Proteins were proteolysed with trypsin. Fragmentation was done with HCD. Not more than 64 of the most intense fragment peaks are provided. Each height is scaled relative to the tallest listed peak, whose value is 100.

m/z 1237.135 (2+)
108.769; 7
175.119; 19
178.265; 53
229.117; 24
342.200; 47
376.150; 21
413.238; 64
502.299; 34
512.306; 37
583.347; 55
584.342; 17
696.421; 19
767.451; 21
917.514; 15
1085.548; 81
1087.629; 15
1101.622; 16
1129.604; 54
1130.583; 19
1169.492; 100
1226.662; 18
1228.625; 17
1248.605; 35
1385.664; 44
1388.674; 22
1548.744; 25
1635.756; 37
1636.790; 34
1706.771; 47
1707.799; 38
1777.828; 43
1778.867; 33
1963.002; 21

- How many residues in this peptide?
  Length: 22 residues.

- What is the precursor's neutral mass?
  Neutral mass: 2472.255 Da; formula: (m/z − 1.00728) × 2.

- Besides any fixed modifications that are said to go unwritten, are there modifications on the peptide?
  No, nothing to report.

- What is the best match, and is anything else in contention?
  1) DLLAVAIAASYHYPEIEDLVDR, 99%

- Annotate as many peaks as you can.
  175.12 y1 | 229.12 b2 | 342.20 b3 | 413.24 b4 | 502.30 y4 | 512.31 b5 | 583.35 b6 | 696.42 b7 | 767.45 b8 | 1085.55 y9 | 1228.63 precursor-NH3 2+ | 1248.61 y10 | 1385.66 y11 | 1548.74 y12 | 1635.76 y13 | 1706.77 y14 | 1777.83 y15

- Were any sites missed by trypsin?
  There are none.

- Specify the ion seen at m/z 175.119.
  What appears at m/z 175.119 is y1, namely the last residue (R), charge 1+.

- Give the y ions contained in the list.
  y1, y4, y9, y10, y11, y12, y13, y14 and y15.